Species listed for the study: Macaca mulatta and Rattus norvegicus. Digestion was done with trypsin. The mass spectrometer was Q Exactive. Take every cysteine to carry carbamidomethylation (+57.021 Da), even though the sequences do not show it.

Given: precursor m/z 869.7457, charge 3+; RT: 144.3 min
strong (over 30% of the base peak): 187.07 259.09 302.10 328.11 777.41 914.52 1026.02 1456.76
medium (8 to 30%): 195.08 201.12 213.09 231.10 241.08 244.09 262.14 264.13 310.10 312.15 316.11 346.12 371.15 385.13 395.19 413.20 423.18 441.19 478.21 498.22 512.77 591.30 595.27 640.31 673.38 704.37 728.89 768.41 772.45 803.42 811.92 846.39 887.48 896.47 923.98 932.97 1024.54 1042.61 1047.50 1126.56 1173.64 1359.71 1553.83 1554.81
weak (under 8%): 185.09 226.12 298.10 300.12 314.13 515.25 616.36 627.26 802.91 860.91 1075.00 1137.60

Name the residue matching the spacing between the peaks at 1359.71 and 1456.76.
The peaks are 97.05 apart, matching proline (P) with residue mass 97.05.

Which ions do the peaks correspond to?
187.07 internal GE
201.12 internal SL
231.10 a2
241.08 b2-18
259.09 b2
262.14 y2
298.10 internal GEE-18
316.11 internal GEE
328.11 b3-18
346.12 b3
441.19 b4-18
478.21 y4
498.22 b5-18
591.30 y5
627.26 b6-18
640.31 internal PPGEMK
704.37 y6
728.89 y13(2+)
768.41 y14-18(2+)
777.41 y14(2+)
811.92 y15-98(2+)
860.91 y15(2+)
914.52 y8
932.97 y17-98(2+)
1026.02 y19-98(2+)
1042.61 y9
1075.00 y19(2+)
1173.64 y10
1359.71 y12
1456.76 y13
1553.83 y14

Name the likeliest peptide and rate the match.
EESLGEELS(ph)PPGEMKPLLLSEDK, probability 0.99

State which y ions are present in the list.
y2, y4, y5, y6, y8, y9, y10, y12, y13, y14, y15 and y19.

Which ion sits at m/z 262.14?
m/z 262.14 is assigned as y2, that is, the last 2 residues (DK), charge 1+.

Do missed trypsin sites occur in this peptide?
No, none.

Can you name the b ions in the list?
b2 and b3.